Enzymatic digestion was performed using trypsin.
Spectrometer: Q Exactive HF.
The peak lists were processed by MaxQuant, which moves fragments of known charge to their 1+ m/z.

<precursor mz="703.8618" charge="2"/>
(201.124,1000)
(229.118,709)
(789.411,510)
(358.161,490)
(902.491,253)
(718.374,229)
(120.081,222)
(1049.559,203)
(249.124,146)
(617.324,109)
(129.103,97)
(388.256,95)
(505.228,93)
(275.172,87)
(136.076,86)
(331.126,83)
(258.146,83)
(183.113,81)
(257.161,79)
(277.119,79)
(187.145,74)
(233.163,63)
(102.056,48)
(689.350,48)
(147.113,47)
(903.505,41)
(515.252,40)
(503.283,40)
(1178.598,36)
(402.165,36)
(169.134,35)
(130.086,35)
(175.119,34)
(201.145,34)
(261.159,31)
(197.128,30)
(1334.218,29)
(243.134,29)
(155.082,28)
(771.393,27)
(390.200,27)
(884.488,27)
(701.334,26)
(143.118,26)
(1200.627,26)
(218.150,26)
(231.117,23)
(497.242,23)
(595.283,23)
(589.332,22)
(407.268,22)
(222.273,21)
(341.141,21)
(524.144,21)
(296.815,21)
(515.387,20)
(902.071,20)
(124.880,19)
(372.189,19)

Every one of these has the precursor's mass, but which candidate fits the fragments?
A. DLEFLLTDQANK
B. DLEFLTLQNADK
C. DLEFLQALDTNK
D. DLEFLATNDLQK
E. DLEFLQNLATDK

D = DLEFLATNDLQK. The b and y ion matches total 9 for A, 8 for B, 9 for C, 14 for D and 8 for E.

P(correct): 99%
Identified fragments:
102.056 → E immonium
120.081 → F immonium
129.103 → y(1)-H2O
130.086 → y(1)-NH3
147.113 → y(1)
201.124 → a(2)
229.118 → b(2)
233.163 → internal-FL-CO
243.134 → internal-LE
249.124 → internal-EF-CO
257.161 → y(2)-H2O
258.146 → y(2)-NH3
261.159 → internal-FL
275.172 → y(2)
277.119 → internal-EF
331.126 → internal-TND
358.161 → b(3)
372.189 → internal-LEF-H2O
388.256 → y(3)
390.200 → internal-LEF
402.165 → internal-ATND
503.283 → y(4)
505.228 → b(4)
617.324 → y(5)
689.350 → b(6)
718.374 → y(6)
771.393 → y(7)-H2O
789.411 → y(7)
884.488 → y(8)-H2O
902.491 → y(8)
1049.559 → y(9)
1178.598 → y(10)